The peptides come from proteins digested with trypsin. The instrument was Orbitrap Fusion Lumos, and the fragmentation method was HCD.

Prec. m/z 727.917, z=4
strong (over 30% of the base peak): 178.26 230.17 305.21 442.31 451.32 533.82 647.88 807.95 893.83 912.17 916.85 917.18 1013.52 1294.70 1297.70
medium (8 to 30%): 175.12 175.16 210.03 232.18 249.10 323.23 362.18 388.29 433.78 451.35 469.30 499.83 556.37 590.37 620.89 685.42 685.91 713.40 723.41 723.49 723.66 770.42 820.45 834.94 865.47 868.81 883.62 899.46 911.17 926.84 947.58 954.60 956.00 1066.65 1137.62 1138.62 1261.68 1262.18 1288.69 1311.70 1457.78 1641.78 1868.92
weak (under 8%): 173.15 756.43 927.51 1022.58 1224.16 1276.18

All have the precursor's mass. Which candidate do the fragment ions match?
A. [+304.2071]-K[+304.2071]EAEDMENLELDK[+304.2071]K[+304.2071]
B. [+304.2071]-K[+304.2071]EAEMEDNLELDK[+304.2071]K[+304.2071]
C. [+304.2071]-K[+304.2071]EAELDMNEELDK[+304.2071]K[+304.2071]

C, peptide [+304.2071]-K[+304.2071]EAELDMNEELDK[+304.2071]K[+304.2071].

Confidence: almost certain
Fragment matches: [(451.32, "y1+ +K[+304.2071]"), (883.62, "y2+ +K[+304.2071]"), (442.31, "y2++"), (499.83, "y3++ +D"), (556.37, "y4++ +L"), (620.89, "y5++ +E"), (685.42, "y6++ +E"), (807.95, "y8++ +MN"), (865.47, "y9++ +D"), (433.78, "b2++ +[+304.2071]-K[+304.2071]E"), (469.30, "b3++ +A"), (1066.65, "b4+ +E"), (533.82, "b4++"), (590.37, "b5++ +L"), (647.88, "b6++ +D"), (713.40, "b7++ +M"), (770.42, "b8++ +N"), (834.94, "b9++ +E"), (899.46, "b10++ +E"), (956.00, "b11++ +L"), (1013.52, "b12++ +D"), (723.41, "prec-H2O++++"), (723.66, "prec-NH3++++"), (305.21, "cleaved tag"), (685.91, "y6++ iso1")]